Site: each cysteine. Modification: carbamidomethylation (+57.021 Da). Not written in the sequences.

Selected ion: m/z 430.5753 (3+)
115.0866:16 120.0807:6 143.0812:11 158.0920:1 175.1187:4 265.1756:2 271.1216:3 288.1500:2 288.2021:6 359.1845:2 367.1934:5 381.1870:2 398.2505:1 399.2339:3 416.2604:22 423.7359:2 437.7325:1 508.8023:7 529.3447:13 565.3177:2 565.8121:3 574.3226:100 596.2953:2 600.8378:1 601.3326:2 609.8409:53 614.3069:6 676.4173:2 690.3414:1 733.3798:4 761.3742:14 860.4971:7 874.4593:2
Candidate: AAMRPSFLQLR
Confidence in the match: confident, 99%
Calculated monoisotopic mass: 1288.7074 Da
Bonds covered: 9 of 10
Source protein: Tyrosine-protein kinase CSK (CSK, P41240)
Protein positions: 427-437
Measured neutral mass: 1288.704 Da
Order not fixed by the main ion series: P5-S6
Assigned peaks: 175.1187 y1 | 288.2021 y2 | 416.2604 y3 | 529.3447 y4 | 265.1756 y4^2 | 676.4173 y5 | 860.4971 y7 | 508.8023 y8^2 | 574.3226 y9^2 | 609.8409 y10^2 | 143.0812 b2 | 614.3069 b6 | 761.3742 b7 | 381.1870 b7^2 | 874.4593 b8 | 437.7325 b8^2 | 158.0920 y1-NH3 | 398.2505 y3-H2O | 399.2339 y3-NH3 | 565.3177 y9-H2O^2 | 565.8121 y9-NH3^2 | 600.8378 y10-H2O^2 | 601.3326 y10-NH3^2 | 596.2953 b6-H2O | 115.0866 a2 | 733.3798 a7 | 288.1500 int. MR | 359.1845 int. AMR | 120.0807 imm(F)

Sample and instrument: The sample comes from Homo sapiens. Precursors were fragmented using HCD.